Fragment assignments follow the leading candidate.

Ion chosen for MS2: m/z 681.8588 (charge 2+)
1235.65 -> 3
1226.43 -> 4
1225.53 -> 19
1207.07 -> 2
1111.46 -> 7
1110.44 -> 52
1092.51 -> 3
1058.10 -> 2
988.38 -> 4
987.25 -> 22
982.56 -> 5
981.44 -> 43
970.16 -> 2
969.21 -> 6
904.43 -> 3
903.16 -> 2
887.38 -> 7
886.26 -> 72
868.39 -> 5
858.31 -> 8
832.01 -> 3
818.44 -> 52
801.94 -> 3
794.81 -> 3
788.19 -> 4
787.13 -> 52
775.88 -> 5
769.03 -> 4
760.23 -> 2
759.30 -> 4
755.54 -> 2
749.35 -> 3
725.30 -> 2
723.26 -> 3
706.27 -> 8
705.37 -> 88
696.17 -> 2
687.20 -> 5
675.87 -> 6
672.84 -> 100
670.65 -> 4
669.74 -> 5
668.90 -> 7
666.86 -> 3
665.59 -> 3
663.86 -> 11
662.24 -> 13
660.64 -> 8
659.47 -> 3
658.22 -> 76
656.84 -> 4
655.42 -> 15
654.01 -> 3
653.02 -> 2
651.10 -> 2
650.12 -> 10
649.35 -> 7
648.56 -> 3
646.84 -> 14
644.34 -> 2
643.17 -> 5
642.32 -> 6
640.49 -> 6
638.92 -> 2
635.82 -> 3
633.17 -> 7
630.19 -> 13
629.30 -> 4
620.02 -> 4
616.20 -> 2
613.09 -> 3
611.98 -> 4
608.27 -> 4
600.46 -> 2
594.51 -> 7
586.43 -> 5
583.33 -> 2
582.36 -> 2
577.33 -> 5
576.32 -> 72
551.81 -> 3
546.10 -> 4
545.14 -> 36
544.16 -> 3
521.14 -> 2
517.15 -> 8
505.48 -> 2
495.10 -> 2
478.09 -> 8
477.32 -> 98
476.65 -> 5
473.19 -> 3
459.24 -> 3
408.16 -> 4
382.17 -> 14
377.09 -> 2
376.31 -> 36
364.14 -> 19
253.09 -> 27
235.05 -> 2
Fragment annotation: 376.31 (y1 +K[+229.1629]); 477.32 (y2 +T); 576.32 (y3 +V); 705.37 (y4 +E); 818.44 (y5 +L); 981.44 (y6 +Y); 1110.44 (y7 +E); 1225.53 (y8 +D); 253.09 (b2 +HD); 382.17 (b3 +E); 545.14 (b4 +Y); 658.22 (b5 +L); 787.13 (b6 +E); 886.26 (b7 +V); 987.25 (b8 +T); 459.24 (y2-18); 1092.51 (y7-18); 235.05 (b2-18); 364.14 (b3-18); 868.39 (b7-18); 630.19 (a5); 672.84 (precursor-18^2); 546.10 (b4 M+1); 577.33 (y3 M+1); 706.27 (y4 M+1); 788.19 (b6 M+1); 887.38 (b7 M+1); 982.56 (y6 M+1); 988.38 (b8 M+1); 1111.46 (y7 M+1); 1226.43 (y8 M+1)
Likeliest peptide: HDEYLEVTK[+229.1629], 0.99
Elemental formula: C58[13C]4H96N13[15N]O20; Mass error: +0.0 ppm; Share of listed intensity explained: 76%; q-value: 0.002; Observed mass: 1361.703 Da; Residues whose order the peaks leave open: none

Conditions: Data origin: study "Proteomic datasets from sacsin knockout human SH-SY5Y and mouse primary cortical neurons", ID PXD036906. The sample was taken from Mus musculus. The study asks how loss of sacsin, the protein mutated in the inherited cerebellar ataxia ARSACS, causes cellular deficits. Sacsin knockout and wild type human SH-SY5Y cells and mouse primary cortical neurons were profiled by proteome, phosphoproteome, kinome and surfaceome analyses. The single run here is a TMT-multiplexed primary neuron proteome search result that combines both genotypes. Cleaved with trypsin. Ions fragmented via CID. Fragments were measured at unit resolution, so match them within 0.5 m/z.